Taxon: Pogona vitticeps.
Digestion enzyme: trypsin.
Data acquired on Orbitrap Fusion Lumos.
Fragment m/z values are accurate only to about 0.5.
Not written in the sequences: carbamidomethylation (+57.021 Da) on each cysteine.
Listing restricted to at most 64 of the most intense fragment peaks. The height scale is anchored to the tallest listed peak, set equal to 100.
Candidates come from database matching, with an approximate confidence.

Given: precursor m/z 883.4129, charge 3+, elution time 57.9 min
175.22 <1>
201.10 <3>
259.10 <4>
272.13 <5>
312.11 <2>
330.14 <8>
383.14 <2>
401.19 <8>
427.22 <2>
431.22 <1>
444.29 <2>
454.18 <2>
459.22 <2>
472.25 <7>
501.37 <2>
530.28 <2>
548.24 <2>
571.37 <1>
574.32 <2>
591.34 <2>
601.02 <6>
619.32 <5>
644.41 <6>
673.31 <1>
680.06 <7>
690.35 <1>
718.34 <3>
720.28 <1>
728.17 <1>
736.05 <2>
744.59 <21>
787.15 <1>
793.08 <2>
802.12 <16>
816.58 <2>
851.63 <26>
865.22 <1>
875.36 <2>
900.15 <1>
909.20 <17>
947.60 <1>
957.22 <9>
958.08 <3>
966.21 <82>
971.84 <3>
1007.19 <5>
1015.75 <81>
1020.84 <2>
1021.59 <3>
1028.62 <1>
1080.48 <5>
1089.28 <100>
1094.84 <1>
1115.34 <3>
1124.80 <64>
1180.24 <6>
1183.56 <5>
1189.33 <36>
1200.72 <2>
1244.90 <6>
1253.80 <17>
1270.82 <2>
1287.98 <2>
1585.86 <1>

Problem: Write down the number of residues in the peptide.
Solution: Peptide length = 24 residues.

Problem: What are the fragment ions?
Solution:
1200.72  y10
680.06  y12²⁺ +AS
744.59  y13²⁺ +E
851.63  y15²⁺ +VD
909.20  y16²⁺ +D
966.21  y17²⁺ +N
1015.75  y18²⁺ +V
1089.28  y19²⁺ +F
1124.80  y20²⁺ +A
1189.33  y21²⁺ +E
1253.80  y22²⁺ +E
272.13  b3 +AAE
401.19  b4 +E
472.25  b5 +A
619.32  b6 +F
718.34  b7 +V
1183.56  y10-NH3
957.22  y17-H2O²⁺
1180.24  y21-H2O²⁺
383.14  b4-H2O
444.29  a5
802.12  y14²⁺ or b16²⁺

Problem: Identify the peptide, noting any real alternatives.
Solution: AAEEAFVNDVDEASPGTEWERVAR - 0.99

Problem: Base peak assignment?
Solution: m/z 1089.28, ion y19²⁺, the last 19 residues (FVNDVDEASPGTEWERVAR), charge 2+.